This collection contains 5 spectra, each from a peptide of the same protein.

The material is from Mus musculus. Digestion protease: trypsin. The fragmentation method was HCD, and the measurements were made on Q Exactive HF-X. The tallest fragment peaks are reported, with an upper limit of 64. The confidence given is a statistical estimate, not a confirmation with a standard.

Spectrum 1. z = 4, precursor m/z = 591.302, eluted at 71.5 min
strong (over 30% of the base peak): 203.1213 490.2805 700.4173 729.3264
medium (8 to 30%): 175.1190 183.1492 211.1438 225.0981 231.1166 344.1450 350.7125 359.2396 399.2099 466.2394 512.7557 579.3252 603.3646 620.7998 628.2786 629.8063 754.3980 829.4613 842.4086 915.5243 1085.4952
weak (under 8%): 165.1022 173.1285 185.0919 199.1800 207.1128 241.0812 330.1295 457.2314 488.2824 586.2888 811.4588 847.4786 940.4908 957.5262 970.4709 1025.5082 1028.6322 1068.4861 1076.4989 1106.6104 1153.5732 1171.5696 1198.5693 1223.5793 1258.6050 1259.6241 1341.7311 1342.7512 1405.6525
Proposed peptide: HSQLLKDSDFSFQEPLMALR
Conf.: very strong
Lower-ranked matches: nothing close
What each peak is: 175.1190 is y1, 183.1492 is internal PL-CO, 211.1438 is internal PL, 225.0981 is b2, 350.7125 is y6++, 359.2396 is y3, 466.2394 is b4, 490.2805 is y4, 512.7557 is b9++, 579.3252 is b5, 586.2888 is b10++, 603.3646 is y5, 620.7998 is b11-H2O++, 629.8063 is b11++, 700.4173 is y6, 829.4613 is y7, 940.4908 is y8-NH3, 957.5262 is y8, 1153.5732 is b10-H2O, 1171.5696 is b10, 1258.6050 is b11

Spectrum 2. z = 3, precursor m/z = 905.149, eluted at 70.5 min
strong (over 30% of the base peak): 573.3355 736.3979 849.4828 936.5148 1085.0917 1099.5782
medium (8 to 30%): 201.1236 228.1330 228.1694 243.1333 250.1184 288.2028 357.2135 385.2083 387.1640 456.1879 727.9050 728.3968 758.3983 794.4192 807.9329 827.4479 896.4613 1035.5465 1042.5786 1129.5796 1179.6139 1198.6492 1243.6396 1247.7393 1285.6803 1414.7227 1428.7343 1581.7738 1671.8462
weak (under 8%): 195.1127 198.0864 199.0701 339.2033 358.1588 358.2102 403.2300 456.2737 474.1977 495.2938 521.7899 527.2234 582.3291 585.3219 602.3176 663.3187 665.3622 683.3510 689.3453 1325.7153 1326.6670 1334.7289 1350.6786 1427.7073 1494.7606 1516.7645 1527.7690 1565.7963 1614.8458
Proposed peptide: VKEVEELSKGSLESVYSLYPTLSR
Conf.: very strong
Lower-ranked matches: nothing close
What each peak is: 201.1236 is internal LS, 228.1694 is b2, 243.1333 is internal EL, 339.2033 is b3-H2O, 357.2135 is b3, 358.1588 is internal EVE, 358.2102 is y3-NH3, 456.2737 is b4, 521.7899 is b9++, 573.3355 is y5, 585.3219 is b5, 736.3979 is y6, 758.3983 is b14++, 807.9329 is b15++, 827.4479 is b7, 849.4828 is y7, 896.4613 is b8-H2O, 936.5148 is y8, 1042.5786 is b9, 1129.5796 is y20++, 1198.6492 is y10, 1243.6396 is y22++, 1285.6803 is y11, 1414.7227 is y12, 1614.8458 is b15, 1671.8462 is y15

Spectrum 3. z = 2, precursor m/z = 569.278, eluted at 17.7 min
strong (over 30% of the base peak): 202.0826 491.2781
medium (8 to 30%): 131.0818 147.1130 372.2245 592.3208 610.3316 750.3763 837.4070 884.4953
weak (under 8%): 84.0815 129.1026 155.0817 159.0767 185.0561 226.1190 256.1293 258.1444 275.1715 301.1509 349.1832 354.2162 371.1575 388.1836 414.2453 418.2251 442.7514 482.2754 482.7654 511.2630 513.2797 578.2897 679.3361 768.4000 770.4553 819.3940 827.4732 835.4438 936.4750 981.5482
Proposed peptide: SNVSATTQSSR
Conf.: very strong
Lower-ranked matches: nothing close
What each peak is: 185.0561 is b2-NH3, 202.0826 is b2, 258.1444 is internal VSA, 301.1509 is b3, 349.1832 is y3, 371.1575 is b4-NH3, 388.1836 is b4, 578.2897 is y5, 679.3361 is y6, 750.3763 is y7, 819.3940 is y8-H2O, 837.4070 is y8, 936.4750 is y9

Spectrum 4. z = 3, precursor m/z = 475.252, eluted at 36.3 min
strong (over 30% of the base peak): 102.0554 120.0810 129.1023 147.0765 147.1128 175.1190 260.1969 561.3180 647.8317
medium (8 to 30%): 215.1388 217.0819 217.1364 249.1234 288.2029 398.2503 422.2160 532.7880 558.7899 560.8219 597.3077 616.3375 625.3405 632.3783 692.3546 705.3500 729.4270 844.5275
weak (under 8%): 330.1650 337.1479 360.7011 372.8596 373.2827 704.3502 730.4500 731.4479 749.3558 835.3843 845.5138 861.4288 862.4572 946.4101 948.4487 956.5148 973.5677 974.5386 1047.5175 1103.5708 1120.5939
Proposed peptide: SSEFENKQTLLK
Conf.: very strong
Lower-ranked matches: nothing close
What each peak is: 102.0554 is imm. E, 120.0810 is imm. F, 129.1023 is y1-H2O, 147.0765 is a2, 147.1128 is y1, 260.1969 is y2, 373.2827 is y3, 560.8219 is y9++, 616.3375 is y10-H2O++, 625.3405 is y10++, 844.5275 is y7, 973.5677 is y8

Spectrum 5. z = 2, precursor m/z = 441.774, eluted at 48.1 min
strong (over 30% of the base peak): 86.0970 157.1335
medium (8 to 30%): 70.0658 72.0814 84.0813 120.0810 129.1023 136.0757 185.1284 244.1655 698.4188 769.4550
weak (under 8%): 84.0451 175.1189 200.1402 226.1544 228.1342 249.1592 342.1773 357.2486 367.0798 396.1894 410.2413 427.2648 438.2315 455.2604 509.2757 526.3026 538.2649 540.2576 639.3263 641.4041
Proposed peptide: LAGGLNLPK
Conf.: very strong
Lower-ranked matches: nothing close
What each peak is: 70.0658 is imm. P, 84.0813 is imm. K-NH3, 86.0970 is imm. L/I, 129.1023 is y1-H2O, 157.1335 is a2, 185.1284 is b2, 200.1402 is internal LN-CO, 226.1544 is y2-H2O, 228.1342 is internal LN, 244.1655 is y2, 342.1773 is internal GGLN, 357.2486 is y3, 509.2757 is b6-NH3, 526.3026 is b6, 641.4041 is y6, 698.4188 is y7, 769.4550 is y8

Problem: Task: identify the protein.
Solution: Serine-protein kinase ATM (Atm, Q62388).